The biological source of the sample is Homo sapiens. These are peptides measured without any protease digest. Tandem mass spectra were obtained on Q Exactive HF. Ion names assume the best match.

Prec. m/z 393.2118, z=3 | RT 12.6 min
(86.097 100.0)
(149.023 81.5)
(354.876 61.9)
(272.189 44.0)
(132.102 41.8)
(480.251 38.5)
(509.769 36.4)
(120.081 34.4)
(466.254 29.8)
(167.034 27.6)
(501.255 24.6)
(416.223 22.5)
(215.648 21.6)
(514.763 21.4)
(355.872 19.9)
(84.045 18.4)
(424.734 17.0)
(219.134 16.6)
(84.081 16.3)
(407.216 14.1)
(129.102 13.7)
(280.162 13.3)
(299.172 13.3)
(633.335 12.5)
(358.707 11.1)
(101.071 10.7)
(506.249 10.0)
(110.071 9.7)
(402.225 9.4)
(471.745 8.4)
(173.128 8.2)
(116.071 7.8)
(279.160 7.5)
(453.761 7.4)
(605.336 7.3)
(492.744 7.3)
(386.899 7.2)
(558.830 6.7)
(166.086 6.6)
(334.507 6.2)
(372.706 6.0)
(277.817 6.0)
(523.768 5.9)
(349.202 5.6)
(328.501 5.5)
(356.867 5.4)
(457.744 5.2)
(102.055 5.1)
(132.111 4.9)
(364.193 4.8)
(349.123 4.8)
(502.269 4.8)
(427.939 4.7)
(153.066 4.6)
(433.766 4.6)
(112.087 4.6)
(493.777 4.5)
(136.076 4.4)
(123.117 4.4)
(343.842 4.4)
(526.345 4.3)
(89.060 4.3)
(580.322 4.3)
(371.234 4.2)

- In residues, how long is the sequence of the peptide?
  Residue count: 9.

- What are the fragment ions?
  84.045 (imm(Q-NH3)), 86.097 (imm(L/I)), 101.071 (imm(Q)), 110.071 (imm(H)), 112.087 (imm(R-NH3)), 120.081 (imm(F)), 132.102 (y1+), 219.134 (y2+), 299.172 (b4++), 364.193 (b5-NH3++), 372.706 (b5++), 407.216 (b6-H2O++), 416.223 (b6++), 480.251 (b7++), 514.763 (b8-H2O++), 523.768 (b8++)

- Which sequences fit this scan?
  RRFHFSQSL (0.95)